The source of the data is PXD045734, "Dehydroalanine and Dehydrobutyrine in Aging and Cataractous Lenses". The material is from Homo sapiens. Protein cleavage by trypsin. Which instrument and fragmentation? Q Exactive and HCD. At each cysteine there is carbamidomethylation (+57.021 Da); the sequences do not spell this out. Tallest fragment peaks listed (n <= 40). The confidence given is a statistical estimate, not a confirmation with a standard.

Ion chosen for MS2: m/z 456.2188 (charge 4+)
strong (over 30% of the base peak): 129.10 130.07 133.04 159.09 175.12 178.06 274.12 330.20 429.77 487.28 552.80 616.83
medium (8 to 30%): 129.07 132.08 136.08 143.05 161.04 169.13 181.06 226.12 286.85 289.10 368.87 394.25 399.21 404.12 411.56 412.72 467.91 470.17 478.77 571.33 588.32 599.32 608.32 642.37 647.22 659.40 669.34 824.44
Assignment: CQDWGAMDAKAGSLRR (99%)
Formula: C74H120N26O24S2
Theoretical neutral mass: 1820.8410 Da
Matched intensity: 67%
Bonds covered: 10 of 15
Precursor neutral mass: 1820.846 Da
Assignments:
int(GA) 129.07
a1 133.04
immonium W 159.09
y1 175.12
y8^3 286.85
b2 289.10
y6^2 330.20
y10^3 368.87
y7^2 394.25
b3 404.12
y12^3 411.56
y8^2 429.77
y9-NH3^2 478.77
y9^2 487.28
y10^2 552.80
y5-NH3 571.33
y11^2 588.32
y12-NH3^2 608.32
y12^2 616.83
y6-NH3 642.37
b5 647.22
y6 659.40